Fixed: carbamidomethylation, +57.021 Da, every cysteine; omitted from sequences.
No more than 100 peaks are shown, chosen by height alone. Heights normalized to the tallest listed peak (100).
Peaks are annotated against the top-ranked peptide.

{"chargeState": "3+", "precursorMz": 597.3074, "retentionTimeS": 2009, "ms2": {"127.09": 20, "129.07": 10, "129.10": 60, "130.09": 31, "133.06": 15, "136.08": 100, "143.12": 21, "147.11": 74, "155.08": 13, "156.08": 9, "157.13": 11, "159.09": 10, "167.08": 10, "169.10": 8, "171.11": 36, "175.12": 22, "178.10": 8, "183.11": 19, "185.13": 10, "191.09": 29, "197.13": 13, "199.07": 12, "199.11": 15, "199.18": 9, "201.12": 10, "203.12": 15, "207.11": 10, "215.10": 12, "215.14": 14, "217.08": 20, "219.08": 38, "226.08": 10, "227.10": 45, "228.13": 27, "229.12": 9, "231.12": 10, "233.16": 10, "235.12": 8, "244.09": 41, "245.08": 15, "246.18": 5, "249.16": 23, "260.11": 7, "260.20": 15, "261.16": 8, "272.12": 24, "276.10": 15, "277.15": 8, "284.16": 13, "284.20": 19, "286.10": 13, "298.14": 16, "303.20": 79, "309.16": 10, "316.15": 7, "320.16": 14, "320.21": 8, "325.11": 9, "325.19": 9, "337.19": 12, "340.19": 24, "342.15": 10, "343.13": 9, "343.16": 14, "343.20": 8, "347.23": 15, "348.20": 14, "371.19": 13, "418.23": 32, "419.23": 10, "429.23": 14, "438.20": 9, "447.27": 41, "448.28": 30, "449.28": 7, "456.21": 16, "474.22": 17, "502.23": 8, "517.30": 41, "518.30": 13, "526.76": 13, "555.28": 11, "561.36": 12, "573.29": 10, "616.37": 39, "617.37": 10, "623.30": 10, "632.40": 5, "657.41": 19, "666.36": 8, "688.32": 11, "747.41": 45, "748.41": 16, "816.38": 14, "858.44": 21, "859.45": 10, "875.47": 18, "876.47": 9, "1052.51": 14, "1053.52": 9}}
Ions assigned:
147.11: y1 +K
246.18: y2 +V
303.20: y3 +G
418.23: y4 +D
517.30: y5 +V
616.37: y6 +V
747.41: y7 +M
875.47: y8 +Q
171.11: b2 +LG
474.22: b5 +SSE
573.29: b6 +V
688.32: b7 +D
816.38: b8 +Q
129.10: y1-H2O
130.09: y1-NH3
858.44: y8-NH3
429.23: y8-H2O 2+
456.21: b5-H2O
555.28: b6-H2O
143.12: a2
272.12: VDG internal
298.14: SEV-H2O internal
316.15: SEV internal
343.16: VDQ internal
371.19: VVDG internal
419.23: y4 M+1
518.30: y5 M+1
617.37: y6 M+1
748.41: y7 M+1
859.45: y8-NH3 M+1
876.47: y8 M+1
Suggested sequence: LGSSEVDQVQMVVDGVK
Certainty: 99%
Close rivals: none in contention
Modified residues: none
Elemental formula: C75H128N20O28S
Precursor mass error: +4.2 ppm
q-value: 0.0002
Precursor neutral mass: 1788.900 Da
Order taken from the database: L1-G2, S3-E5

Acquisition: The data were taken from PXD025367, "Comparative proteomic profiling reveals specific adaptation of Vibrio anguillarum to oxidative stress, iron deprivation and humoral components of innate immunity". Cultures in LB with 2% salt (LBs20) at 25°C harvested at several OD600 values or grown in M9va with salmon serum; pellet and secretome separated, bead homogenization, TCA precipitation, trypsin digestion, nanoLC-MS/MS on Ultimate 3000 with Q Exactive. Conditions of this sample: organism: Vibrio anguillarum. Enzyme used for proteolysis: trypsin. Instrument: Q Exactive (fragmentation by HCD).